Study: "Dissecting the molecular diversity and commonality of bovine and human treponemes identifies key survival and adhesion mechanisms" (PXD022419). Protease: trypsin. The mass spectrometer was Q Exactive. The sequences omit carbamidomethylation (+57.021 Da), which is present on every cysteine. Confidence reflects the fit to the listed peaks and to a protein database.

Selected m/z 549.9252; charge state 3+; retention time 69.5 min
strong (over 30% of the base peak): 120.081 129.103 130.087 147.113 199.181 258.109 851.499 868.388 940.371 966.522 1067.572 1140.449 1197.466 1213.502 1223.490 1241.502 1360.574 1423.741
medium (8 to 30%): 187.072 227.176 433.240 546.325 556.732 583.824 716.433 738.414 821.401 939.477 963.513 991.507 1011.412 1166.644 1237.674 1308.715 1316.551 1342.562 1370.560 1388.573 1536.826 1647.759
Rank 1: GGVDTFLPDAETFIK and a calcium ion in place of two protons (+37.947 Da), position not fixed by the fragments - unlikely, 35%
Neutral mass: 1646.754 Da
Fragment assignments:
120.081  imm F
129.103  y1-H2O
130.087  y1-NH3
147.113  y1
940.371  b9
1011.412  b10
1140.449  b11
1213.502  a12
1223.490  b12-H2O
1241.502  b12
1360.574  a13
1370.560  b13-H2O
1388.573  b13
1647.759  p